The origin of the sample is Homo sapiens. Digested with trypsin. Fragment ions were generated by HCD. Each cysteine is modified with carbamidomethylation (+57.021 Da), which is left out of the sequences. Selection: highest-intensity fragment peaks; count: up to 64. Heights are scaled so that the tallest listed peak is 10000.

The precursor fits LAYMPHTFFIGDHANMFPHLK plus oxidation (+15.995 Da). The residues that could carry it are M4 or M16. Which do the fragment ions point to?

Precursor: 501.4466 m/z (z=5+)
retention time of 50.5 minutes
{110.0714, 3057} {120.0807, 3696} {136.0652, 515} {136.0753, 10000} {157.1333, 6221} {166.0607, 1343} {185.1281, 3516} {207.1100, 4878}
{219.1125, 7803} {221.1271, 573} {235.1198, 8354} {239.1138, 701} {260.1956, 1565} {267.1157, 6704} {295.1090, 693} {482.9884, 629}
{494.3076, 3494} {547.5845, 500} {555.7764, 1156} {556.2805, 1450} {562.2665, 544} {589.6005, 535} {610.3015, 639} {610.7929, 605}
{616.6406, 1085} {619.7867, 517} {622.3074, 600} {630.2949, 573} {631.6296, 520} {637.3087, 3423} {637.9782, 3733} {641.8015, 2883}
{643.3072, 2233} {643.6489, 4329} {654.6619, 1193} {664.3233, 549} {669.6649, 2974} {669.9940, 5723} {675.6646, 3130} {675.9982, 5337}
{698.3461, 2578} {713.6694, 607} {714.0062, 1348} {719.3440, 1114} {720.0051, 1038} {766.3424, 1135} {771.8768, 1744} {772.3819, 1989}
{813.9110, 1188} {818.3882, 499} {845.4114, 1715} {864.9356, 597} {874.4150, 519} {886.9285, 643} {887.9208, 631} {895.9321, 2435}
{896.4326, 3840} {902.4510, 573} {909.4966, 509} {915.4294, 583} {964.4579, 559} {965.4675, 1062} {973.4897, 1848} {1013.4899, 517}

y11²⁺ at 641.8015, y17³⁺ at 675.6646 and y12²⁺ at 698.3461 can be matched with the modification on M16, but not with it on M4. The peptide is LAYMPHTFFIGDHANM(ox)FPHLK; the site is M16.

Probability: 0.99
Fragment matches: 110.0714 (Imm-H) | 120.0807 (Imm-F) | 136.0753 (Imm-Y) | 157.1333 (a2) | 185.1281 (b2) | 260.1956 (y2) | 494.3076 (y4) | 555.7764 (y9²⁺) | 556.2805 (y9²⁺ 13C) | 641.8015 (y11²⁺) | 643.3072 (y16³⁺) | 675.6646 (y17³⁺) | 675.9982 (y17³⁺ 13C) | 698.3461 (y12²⁺) | 719.3440 (y18³⁺) | 771.8768 (y13²⁺) | 772.3819 (y13²⁺ 13C) | 845.4114 (y14²⁺) | 886.9285 (y15-H2O²⁺) | 895.9321 (y15²⁺) | 896.4326 (y15²⁺ 13C) | 902.4510 (y7) | 909.4966 (y8-CH4SO) | 964.4579 (y16²⁺) | 973.4897 (y8)